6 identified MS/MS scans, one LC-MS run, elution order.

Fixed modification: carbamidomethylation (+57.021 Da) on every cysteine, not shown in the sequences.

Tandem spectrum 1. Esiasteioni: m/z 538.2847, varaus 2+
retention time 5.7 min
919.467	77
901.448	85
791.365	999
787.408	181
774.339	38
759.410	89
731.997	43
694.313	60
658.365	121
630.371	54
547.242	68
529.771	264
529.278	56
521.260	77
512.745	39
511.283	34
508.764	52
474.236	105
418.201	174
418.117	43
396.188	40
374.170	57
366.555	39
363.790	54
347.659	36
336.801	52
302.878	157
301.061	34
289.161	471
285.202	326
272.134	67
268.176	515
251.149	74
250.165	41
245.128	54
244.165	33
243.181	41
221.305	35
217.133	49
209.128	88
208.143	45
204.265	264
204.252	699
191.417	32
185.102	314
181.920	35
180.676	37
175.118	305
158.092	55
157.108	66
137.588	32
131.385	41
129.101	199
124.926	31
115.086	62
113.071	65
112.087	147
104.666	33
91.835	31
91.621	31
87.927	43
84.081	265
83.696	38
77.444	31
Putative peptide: KRPFEENR (99%)
Peak labels: y6 = 791.365, b2-NH3 = 268.176, y2 = 289.161, b2 = 285.202, y1 = 175.118, imm K-NH3 = 84.081, p-NH3++ = 529.771, b6 = 787.408, y3 = 418.201, imm R-NH3 = 112.087, b5 = 658.365, y7++ = 474.236, a6 = 759.410, b7 = 901.448, y4 = 547.242, y2-NH3 = 272.134, y1-H2O = 157.108, y5 = 694.313, internal-PFE = 374.170, p-H2O++ = 529.278, y1-NH3 = 158.092, internal-PF = 245.128, a5 = 630.371, internal-PF-CO = 217.133, y6++ = 396.188, y6-NH3 = 774.339, y5++ = 347.659

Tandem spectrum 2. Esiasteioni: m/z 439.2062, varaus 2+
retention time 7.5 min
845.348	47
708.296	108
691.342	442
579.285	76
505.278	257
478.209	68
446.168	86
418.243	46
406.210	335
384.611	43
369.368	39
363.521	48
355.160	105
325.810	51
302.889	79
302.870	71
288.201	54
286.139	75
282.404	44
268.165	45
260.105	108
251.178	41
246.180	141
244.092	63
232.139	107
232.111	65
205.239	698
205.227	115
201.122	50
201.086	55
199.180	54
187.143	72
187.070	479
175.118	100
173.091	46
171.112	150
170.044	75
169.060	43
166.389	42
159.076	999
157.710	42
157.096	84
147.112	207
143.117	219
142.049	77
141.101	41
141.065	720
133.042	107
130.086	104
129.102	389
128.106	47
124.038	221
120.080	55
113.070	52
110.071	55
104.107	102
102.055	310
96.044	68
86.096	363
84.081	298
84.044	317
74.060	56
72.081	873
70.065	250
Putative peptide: GEGEVCVK (99%)
Peak labels: a2 = 159.076, imm V = 72.081, b2 = 187.070, y6 = 691.342, y1-H2O = 129.102, y3 = 406.210, imm E-H2O = 84.044, imm E = 102.055, imm K-NH3 = 84.081, y4 = 505.278, y1 = 147.112, y2 = 246.180, imm C(cam) = 133.042, y1-NH3 = 130.086, internal-GEVC = 446.168, internal-GEV = 286.139, b3 = 244.092, b2-H2O = 169.060

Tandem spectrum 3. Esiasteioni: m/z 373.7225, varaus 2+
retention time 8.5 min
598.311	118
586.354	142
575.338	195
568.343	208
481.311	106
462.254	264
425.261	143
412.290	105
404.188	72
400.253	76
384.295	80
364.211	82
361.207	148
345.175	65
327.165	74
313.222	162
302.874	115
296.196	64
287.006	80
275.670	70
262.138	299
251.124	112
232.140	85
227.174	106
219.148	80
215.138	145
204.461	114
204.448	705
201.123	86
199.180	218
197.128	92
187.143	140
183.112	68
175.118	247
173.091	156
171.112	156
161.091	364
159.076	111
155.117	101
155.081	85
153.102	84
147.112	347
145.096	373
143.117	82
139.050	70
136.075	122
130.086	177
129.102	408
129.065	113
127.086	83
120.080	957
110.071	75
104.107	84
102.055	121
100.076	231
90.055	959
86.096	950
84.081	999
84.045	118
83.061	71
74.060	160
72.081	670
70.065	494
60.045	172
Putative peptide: KLAVSSAA (99%)
Peak labels: imm K-NH3 = 84.081, y1 = 90.055, imm L/I = 86.096, imm V = 72.081, y2 = 161.091, b6-H2O = 568.343, imm S = 60.045, b3 = 313.222, b6 = 586.354, b5-H2O = 481.311, b4 = 412.290, a4 = 384.295, internal-AVSS = 345.175, b3-NH3 = 296.196

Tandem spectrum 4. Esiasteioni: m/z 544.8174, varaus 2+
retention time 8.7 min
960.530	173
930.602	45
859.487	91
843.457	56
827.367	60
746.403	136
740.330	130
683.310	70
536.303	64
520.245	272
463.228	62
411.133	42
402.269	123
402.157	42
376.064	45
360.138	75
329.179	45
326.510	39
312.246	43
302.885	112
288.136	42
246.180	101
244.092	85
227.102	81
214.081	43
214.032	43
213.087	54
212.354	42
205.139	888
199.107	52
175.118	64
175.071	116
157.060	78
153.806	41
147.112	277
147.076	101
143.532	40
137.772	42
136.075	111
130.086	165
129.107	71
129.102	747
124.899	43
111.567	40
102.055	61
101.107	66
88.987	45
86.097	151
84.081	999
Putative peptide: KTLNTEGVVK (99%)
Peak labels: imm K-NH3 = 84.081, y1-H2O = 129.102, y1 = 147.112, y9 = 960.530, y1-NH3 = 130.086, imm L/I = 86.097, y7 = 746.403, y4 = 402.269, y2 = 246.180, y8 = 859.487, a1 = 101.107, p-NH3++ = 536.303, imm E = 102.055, b8 = 843.457, internal-TLN = 329.179, internal-NTEG = 402.157

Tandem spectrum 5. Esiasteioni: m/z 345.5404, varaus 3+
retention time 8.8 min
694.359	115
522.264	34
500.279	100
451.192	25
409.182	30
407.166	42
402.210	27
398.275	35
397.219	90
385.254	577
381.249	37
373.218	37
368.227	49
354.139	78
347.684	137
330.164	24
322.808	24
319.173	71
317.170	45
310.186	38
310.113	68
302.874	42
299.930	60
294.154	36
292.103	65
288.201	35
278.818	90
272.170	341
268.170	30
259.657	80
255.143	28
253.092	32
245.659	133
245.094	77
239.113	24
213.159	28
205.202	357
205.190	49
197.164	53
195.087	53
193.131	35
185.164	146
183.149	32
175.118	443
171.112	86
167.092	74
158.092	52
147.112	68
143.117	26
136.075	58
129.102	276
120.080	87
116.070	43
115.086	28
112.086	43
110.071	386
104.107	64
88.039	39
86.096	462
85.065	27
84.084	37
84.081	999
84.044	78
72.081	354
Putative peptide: KLVGHDPLR (99%)
Peak labels: imm K-NH3 = 84.081, y3 = 385.254, imm L/I = 86.096, y1 = 175.118, imm H = 110.071, imm V = 72.081, internal-LV-CO = 185.164, y6++ = 347.684, y6 = 694.359, y4 = 500.279, y7++ = 397.219, b5-NH3++ = 259.657, internal-GH-CO = 167.092, y5++ = 319.173, internal-GHD = 310.113, internal-GH = 195.087, y1-NH3 = 158.092, y3-NH3 = 368.227, b6-NH3++ = 317.170, imm R-NH3 = 112.086, internal-GHDP = 407.166, imm D = 88.039, b4-NH3 = 381.249, internal-VGH = 294.154, b4 = 398.275, y2 = 288.201, y3++ = 193.131, internal-HD = 253.092, internal-VGHD = 409.182, b5++ = 268.170, internal-LV = 213.159

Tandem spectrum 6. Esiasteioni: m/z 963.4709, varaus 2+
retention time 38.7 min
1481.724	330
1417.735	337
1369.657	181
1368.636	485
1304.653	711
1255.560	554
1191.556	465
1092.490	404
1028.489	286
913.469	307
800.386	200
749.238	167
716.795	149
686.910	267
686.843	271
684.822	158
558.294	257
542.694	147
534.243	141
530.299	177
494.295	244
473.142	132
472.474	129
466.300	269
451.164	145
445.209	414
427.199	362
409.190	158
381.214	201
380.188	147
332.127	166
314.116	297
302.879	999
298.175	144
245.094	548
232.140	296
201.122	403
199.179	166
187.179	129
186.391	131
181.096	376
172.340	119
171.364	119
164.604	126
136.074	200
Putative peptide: M[+15.9949]PSLIIYDIM[+15.9949]NELEGR (90%)
Peak labels: y10 = 1255.560, b2 = 245.094, y11 = 1368.636, y10-CH4SO = 1191.556, b4 = 445.209, y9 = 1092.490, b2-CH4SO = 181.096, b4-H2O = 427.199, y12-CH4SO = 1417.735, y12 = 1481.724, y8-CH4SO = 913.469, b3-H2O = 314.116, y2 = 232.140, y9-CH4SO = 1028.489, b5 = 558.294, b5-CH4SO = 494.295, b4-CH4SO = 381.214, imm Y = 136.074, y7-CH4SO = 800.386, a5 = 530.299, b3 = 332.127, y11++ = 684.822, internal-PSL = 298.175

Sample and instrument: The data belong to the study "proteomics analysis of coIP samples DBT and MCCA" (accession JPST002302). The sample derives from Mus musculus. Sample details: genotype: wild type; treatment: anti-DBT antibody pull-down. Digestion was done with trypsin. Recorded with HCD fragmentation (instrument: Q Exactive).